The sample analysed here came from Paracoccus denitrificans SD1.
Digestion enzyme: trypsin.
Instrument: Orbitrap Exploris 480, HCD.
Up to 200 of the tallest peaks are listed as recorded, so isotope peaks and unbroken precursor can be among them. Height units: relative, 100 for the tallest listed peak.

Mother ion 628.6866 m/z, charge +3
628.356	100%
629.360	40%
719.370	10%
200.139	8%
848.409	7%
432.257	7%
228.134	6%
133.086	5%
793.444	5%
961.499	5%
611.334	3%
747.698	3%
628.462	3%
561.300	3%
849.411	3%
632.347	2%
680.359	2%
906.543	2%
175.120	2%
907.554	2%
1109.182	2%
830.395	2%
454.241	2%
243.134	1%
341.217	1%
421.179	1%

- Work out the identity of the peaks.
  m/z 432.257: y4
m/z 561.300: y5
m/z 719.370: y7
m/z 848.409: y8
m/z 961.499: y9
m/z 228.134: b2
m/z 341.217: b3
m/z 830.395: y8-H2O
m/z 680.359: b6-NH3
m/z 793.444: b7-NH3
m/z 906.543: b8-NH3
m/z 200.139: a2
m/z 243.134: int. IE
m/z 849.411: y8 iso1
m/z 907.554: b8-NH3 iso1

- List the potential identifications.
  NLLNIELLLESAEGTRV
Match confidence: 99%

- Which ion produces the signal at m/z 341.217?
  It is b3 at m/z 341.217: the first 3 residues (NLL), charge 1+.

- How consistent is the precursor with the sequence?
  +0.8 ppm, based on a calculated m/z of 628.6861.

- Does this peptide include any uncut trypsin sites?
  Cleavage did not occur after R16; the total is 1.